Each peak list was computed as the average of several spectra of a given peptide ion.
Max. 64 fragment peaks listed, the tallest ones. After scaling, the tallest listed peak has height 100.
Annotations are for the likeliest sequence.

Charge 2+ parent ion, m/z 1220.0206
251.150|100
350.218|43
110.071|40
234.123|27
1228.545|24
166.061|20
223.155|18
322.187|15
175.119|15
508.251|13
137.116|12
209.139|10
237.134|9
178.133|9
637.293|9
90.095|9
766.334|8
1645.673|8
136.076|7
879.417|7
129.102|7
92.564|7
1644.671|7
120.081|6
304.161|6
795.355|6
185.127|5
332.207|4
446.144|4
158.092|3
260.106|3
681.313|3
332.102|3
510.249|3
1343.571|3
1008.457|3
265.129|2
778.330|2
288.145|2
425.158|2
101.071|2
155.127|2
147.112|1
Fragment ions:
175.119	y1
322.187	y2
508.251	y4
637.293	y5
766.334	y6
879.417	y7
1008.457	y8
1228.545	y10
1343.571	y11
1644.671	y14
251.150	b2
350.218	b3
510.249	b4
681.313	b6
795.355	b7
158.092	y1-17
332.207	b3-18
778.330	b7-17
223.155	a2
209.139	int. HV-28
237.134	int. HV
260.106	int. VC[Carbamidomethyl]
332.102	int. C[Carbamidomethyl]GN
446.144	int. C[Carbamidomethyl]GNN
110.071	immonium H
120.081	immonium F
136.076	immonium Y
1645.673	y14 M+1
Candidate: LHVC[Carbamidomethyl]GNNPTCDGYEIEEGEFR
Estimated probability: 99%
Modifications: carbamidomethylation on C4; Formula: C102H151N29O37S2; Theoretical neutral mass: 2438.0267 Da; Order not shown by the fragments: L1-H2, G5-N6, P8-C10, G12-Y13, G18-E19

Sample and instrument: Biological source: Escherichia coli. Acquired with HCD fragmentation.